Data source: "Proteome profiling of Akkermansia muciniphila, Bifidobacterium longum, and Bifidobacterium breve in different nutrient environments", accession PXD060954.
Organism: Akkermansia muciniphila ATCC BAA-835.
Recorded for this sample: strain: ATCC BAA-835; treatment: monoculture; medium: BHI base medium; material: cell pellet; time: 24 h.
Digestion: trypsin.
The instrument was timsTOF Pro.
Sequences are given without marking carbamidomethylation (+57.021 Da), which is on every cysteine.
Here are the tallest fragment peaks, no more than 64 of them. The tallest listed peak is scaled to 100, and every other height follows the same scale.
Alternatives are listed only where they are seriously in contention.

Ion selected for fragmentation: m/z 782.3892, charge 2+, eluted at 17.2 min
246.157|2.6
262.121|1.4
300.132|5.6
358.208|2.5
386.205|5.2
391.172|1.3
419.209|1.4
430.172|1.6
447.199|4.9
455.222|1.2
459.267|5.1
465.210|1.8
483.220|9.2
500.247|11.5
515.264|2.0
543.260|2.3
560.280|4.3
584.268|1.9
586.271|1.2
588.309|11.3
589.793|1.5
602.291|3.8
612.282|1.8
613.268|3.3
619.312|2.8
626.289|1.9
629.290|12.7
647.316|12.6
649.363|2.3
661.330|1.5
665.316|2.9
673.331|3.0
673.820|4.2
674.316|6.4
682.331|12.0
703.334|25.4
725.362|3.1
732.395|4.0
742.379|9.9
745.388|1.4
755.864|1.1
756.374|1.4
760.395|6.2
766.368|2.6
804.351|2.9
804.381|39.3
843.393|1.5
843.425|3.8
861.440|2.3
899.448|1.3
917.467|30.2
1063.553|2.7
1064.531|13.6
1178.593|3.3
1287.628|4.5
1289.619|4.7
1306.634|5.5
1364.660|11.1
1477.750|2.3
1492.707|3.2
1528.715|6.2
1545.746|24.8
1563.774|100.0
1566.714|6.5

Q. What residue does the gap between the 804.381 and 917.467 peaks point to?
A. The difference is 113.086, which corresponds to leucine or isoleucine (L/I), residue mass 113.084.

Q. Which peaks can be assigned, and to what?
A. 246.157: y2 +AR, 459.267: y4 +NV, 588.309: y5 +E, 703.334: y6 +D, 804.381: y7 +T, 917.467: y8 +L, 1064.531: y9 +F, 1178.593: y10 +N, 589.793: y10²⁺, 1306.634: y11 +Q, 682.331: y12²⁺ +G, 386.205: b4, 500.247: b5 +N, 647.316: b6 +F, 760.395: b7 +L, 861.440: b8 +T, 899.448: y8-H2O, 1289.619: y11-NH3, 673.331: y12-H2O²⁺, 673.820: y12-NH3²⁺, 483.220: b5-NH3, 742.379: b7-H2O, 843.425: b8-H2O, 358.208: a4, 1563.774: prec, 300.132: int(GQN), 447.199: int(GQNF), 674.316: y12-NH3²⁺ 13C

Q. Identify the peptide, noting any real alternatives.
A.
1. SLGQNFLTDENVAR (99%)

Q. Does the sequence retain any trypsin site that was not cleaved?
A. No site was missed.

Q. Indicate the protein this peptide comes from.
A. Ribosomal RNA small subunit methyltransferase A (rsmA, B2UR67), residues 20 to 33.

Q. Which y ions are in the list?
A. y2, y4, y5, y6, y7, y8, y9, y10, y11 and y12.